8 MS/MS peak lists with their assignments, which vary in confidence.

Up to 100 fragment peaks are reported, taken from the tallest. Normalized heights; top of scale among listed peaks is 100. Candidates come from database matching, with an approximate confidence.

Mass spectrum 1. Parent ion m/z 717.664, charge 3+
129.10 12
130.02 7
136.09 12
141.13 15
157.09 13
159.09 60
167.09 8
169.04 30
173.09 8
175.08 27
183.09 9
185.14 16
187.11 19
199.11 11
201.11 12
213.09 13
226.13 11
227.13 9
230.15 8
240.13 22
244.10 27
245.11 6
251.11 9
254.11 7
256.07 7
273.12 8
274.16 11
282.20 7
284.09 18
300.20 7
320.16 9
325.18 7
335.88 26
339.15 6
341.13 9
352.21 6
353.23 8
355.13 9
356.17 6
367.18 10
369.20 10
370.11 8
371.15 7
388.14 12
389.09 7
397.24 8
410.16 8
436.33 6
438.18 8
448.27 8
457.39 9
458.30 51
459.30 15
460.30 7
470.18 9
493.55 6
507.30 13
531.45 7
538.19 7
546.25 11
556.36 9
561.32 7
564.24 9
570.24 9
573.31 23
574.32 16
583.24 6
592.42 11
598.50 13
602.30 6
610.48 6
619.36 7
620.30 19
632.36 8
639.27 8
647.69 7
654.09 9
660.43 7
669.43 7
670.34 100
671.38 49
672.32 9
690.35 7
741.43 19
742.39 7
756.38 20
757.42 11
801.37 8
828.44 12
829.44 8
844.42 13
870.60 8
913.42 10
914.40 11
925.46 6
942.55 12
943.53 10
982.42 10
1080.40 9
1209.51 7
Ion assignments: y1 +R 175.08, y4 +ALV 458.30, y5 +D 573.31, y6 +P 670.34, y6(2+) 335.88, y7 +A 741.43, y8 +S 828.44, y9 +N 942.55, b2 +SV 187.11, b9 1080.40, b10 +E 1209.51, y1-18 157.09, y9-17 925.46, b2-18 169.04, b7-98 756.38, b9-98 982.42, a2 159.09, a5 546.25, y2 or b3 274.16, Imm-Y 136.09, y4 iso1 459.30, y6 iso1 671.38, y7 iso1 742.39, b7-98 iso1 757.42, y8 iso1 829.44
Best match: SVSYHLS[+79.9663]PEENSAPDALVR
Assignment confidence: medium
Lower-ranked matches: SVS[+79.9663]YHLSPEENSAPDALVR, very low
The doubt is over which residue is modified.

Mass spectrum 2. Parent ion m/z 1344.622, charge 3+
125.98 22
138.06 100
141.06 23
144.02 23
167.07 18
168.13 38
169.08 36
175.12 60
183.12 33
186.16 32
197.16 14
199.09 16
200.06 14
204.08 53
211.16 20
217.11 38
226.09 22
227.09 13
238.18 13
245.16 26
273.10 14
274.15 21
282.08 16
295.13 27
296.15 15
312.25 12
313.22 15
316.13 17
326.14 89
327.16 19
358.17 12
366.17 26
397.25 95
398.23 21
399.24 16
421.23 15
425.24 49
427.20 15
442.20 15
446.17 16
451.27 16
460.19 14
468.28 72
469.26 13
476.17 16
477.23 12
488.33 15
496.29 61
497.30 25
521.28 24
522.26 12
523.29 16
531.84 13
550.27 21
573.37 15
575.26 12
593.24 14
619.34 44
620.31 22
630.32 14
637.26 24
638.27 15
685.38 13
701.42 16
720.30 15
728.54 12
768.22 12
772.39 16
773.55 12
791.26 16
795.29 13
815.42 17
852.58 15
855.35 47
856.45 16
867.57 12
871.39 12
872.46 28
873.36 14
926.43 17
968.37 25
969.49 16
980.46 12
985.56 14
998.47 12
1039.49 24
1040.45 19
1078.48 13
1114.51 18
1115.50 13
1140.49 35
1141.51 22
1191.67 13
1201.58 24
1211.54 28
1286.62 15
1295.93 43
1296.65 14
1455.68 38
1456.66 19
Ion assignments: y1 +R 175.12, y3 +MD 421.23, y3(2+) 211.16, y4 +E 550.27, y5 +S 637.26, y6 +M 768.22, y7 +S 855.35, y8 +L 968.37, y9 +A 1039.49, y10 +T 1140.49, y13 +PFA 1455.68, y13(2+) 728.54, b4 397.25, b5 +V 496.29, b6 +P 593.24, b10 1114.51, y2-17 273.10, b8-18 871.39, a2 141.06, a5 468.28, y11 or b11 1211.54, b4 iso1 398.23, b5 iso1 497.30, y7 iso1 856.45, y8 iso1 969.49, y9 iso1 1040.45, b10 iso1 1115.50, y10 iso1 1141.51, y13 iso1 1456.66
Best match: APLDVPES[+79.9663]PKPFSQIQAVFAGSDDPFATALSMSEMDR
Assignment confidence: fairly high
Lower-ranked matches: nothing close
Formula: C174H268N43O61PS2
Backbone bonds with an ion: 14 of 36
Residues the ladder does not order: A1-D4, E7-K10, P11-D24, P25-A27, M35-D36

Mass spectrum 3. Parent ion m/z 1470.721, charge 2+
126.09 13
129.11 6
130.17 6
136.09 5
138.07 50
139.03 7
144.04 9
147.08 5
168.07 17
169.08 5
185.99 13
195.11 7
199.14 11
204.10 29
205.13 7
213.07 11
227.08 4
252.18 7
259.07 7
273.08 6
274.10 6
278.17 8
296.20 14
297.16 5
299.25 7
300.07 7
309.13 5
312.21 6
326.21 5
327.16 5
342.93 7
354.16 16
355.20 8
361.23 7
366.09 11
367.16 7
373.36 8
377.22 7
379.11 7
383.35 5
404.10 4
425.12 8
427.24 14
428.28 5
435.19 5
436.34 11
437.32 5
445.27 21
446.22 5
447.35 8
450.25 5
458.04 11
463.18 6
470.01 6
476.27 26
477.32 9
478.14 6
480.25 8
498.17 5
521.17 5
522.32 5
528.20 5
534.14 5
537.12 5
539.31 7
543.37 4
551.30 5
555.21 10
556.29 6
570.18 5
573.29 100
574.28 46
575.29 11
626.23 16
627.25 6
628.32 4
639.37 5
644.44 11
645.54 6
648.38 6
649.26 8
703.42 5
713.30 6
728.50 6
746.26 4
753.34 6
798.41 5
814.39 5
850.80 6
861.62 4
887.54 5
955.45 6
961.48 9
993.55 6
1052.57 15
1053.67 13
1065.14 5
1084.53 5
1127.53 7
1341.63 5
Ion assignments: none
Best match: none found

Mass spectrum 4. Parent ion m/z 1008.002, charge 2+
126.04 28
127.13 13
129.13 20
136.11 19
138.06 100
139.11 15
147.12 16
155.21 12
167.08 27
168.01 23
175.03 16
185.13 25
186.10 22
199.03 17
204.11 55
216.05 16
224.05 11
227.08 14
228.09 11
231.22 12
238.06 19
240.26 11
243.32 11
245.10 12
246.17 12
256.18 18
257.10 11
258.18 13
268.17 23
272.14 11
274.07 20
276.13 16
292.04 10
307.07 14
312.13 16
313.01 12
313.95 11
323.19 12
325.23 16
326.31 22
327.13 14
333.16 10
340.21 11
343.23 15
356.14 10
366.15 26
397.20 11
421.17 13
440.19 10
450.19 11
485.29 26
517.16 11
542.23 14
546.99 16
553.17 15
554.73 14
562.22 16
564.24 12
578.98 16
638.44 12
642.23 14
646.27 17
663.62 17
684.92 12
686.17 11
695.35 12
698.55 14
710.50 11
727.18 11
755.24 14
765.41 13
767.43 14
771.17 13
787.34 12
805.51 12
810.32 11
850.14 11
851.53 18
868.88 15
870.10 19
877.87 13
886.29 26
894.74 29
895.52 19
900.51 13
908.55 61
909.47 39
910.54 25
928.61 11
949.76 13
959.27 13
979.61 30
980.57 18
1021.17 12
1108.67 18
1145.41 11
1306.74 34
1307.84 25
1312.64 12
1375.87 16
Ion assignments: y1 +K 147.12, y4 +PQI 485.29, y7 +PLR 851.53, y8 +G 908.55, y9 +A 979.61, y10 +E 1108.67, y12 +PT 1306.74, b7 542.23, b5-18 366.15, a5 356.14, b2 or y1-18 129.13, y8 iso1 909.47, y9 iso1 980.57, y12 iso1 1307.84
Best match: GAPSASAS[+79.9663]PTEAGPLRPQIK
Assignment confidence: fairly high
Lower-ranked matches: GAPSASASPT[+79.9663]EAGPLRPQIK, very low
The doubt is over which residue is modified.
Formula: C83H140N25O31P
Backbone bonds with an ion: 8 of 19
Residues the ladder does not order: G1-A7, P9-T10, P14-R16, P17-I19

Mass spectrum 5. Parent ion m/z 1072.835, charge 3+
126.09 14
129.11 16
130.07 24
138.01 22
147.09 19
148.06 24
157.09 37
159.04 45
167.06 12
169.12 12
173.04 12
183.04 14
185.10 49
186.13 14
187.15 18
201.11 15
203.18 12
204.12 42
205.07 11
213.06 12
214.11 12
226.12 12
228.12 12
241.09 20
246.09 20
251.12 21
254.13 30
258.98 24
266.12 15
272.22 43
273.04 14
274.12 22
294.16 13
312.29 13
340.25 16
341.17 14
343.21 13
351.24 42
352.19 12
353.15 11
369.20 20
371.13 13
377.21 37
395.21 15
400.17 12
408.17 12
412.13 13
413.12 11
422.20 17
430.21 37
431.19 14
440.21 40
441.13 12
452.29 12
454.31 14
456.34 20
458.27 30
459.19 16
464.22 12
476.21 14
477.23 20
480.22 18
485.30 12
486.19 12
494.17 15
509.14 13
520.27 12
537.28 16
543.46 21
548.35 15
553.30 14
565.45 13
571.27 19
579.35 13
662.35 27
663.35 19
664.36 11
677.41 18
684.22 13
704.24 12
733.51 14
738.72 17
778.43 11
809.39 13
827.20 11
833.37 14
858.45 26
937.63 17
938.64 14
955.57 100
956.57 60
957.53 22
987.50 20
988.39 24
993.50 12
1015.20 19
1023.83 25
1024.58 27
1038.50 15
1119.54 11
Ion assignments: none
Best match: no reliable match

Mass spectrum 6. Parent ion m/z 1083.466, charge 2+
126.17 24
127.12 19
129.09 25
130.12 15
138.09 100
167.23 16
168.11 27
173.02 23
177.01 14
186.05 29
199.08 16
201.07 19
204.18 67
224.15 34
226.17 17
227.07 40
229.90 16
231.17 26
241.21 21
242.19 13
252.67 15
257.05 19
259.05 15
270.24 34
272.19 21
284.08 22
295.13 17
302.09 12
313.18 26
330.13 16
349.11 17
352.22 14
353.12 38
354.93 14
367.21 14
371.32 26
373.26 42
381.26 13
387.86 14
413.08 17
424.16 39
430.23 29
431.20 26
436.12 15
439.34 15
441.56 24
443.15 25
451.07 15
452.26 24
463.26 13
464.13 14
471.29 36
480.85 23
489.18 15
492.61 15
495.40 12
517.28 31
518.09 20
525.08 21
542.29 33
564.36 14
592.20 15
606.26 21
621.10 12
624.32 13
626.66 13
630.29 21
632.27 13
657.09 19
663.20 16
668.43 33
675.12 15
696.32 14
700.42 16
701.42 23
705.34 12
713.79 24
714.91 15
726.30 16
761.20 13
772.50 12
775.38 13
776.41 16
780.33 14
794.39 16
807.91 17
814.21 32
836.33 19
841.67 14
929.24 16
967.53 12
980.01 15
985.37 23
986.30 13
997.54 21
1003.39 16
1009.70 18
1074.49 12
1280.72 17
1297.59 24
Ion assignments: y3 +PEK 373.26, y4 +G 430.23, y5 +S 517.28, y6 +L 630.29, y7 +A 701.42, y9 +HE 967.53, y12 +SEN 1297.59, y18(2+) 997.54, b2 +AT 173.02, y1-18 129.09, b4-18 313.18, precursor-18(2+) 1074.49
Best match: ATSAET[+79.9663]VESENHEALSGPEK
Assignment confidence: low
Lower-ranked matches: ATS[+79.9663]AETVESENHEALSGPEK, low
The doubt is over which residue is modified.

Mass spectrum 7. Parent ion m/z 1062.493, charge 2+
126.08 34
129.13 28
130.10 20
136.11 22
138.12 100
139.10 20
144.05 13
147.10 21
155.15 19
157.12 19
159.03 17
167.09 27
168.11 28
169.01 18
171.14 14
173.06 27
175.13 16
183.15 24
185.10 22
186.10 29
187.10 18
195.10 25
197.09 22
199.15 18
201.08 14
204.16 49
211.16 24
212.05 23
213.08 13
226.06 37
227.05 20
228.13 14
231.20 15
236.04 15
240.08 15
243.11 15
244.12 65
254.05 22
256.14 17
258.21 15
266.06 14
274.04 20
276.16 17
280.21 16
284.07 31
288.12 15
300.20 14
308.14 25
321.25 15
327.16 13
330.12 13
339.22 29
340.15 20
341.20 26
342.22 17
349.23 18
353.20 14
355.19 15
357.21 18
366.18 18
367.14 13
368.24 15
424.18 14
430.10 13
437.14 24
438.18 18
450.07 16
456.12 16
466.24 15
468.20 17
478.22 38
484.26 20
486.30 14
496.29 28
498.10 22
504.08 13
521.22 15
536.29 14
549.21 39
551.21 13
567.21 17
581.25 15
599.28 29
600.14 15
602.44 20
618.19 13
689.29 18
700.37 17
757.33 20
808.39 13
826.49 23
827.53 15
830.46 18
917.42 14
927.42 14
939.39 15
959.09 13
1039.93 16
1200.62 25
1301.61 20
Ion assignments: y3 +LPK 357.21, y6 +SAS 602.44, y8 +LD 830.46, y9 +S 917.42, y12 +PAD 1200.62, b2 +SS 175.13, y1-18 129.13, y2-18 226.06, y3-18 339.22, y7-17 700.37, b2-18 157.12, b3-18 254.05, b5-18 496.29, b6-18 567.21, b9-98 826.49, a5 486.30, y1 or a2 147.10, y2 or a3 244.12, b9-98 iso1 827.53
Best match: SSPLEASAT[+79.9663]PADSLDSASLPK
Assignment confidence: very low
Lower-ranked matches: S[+79.9663]SPLEASATPADSLDSASLPK, very low; SSPLEAS[+79.9663]ATPADSLDSASLPK, very low; SS[+79.9663]PLEASATPADSLDSASLPK, very low
The doubt is over which residue is modified.

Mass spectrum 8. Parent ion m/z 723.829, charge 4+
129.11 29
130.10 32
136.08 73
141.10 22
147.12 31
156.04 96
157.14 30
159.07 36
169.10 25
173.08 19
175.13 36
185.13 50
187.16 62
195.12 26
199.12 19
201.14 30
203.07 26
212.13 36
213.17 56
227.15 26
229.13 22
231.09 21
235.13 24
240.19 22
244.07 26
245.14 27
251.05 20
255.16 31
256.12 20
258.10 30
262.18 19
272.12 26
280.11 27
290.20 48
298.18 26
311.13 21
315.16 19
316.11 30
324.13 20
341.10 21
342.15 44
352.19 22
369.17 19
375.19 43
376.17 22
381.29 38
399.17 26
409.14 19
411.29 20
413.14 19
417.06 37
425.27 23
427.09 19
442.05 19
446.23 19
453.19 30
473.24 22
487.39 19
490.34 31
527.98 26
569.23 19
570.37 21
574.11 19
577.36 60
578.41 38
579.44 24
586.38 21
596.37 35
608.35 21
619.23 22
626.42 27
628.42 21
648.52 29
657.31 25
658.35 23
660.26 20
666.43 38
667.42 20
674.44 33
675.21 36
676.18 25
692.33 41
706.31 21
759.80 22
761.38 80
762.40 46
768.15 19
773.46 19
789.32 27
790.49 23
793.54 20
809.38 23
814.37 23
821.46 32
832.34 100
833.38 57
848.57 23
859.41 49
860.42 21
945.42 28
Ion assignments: y1 +R 175.13, y2 +S 262.18, y3 +L 375.19, y4 +D 490.34, y5 +S 577.36, y6 +D 692.33, y7 +S[+79.9663] 859.41, b2 +ET 231.09, b4 +EG 417.06, b6 +EE 675.21, y7-98 761.38, y8-98 832.34, y9-98 945.42, b4-18 399.17, a2 203.07, y7-98 iso1 762.40, y8-98 iso1 833.38, y7 iso1 860.42
Best match: ETEGEEQAQLLHVSSPNLAS[+79.9663]DSDLSR
Assignment confidence: fairly high
Lower-ranked matches: nothing close
Formula: C115H187N34O51P
Backbone bonds with an ion: 10 of 25
Residues the ladder does not order: E1-T2, E3-G4, Q7-A19

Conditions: Species sampled: Mus musculus. Instrument for these spectra: Orbitrap Fusion Lumos. MS2 resolution: low (0.5 m/z tolerance).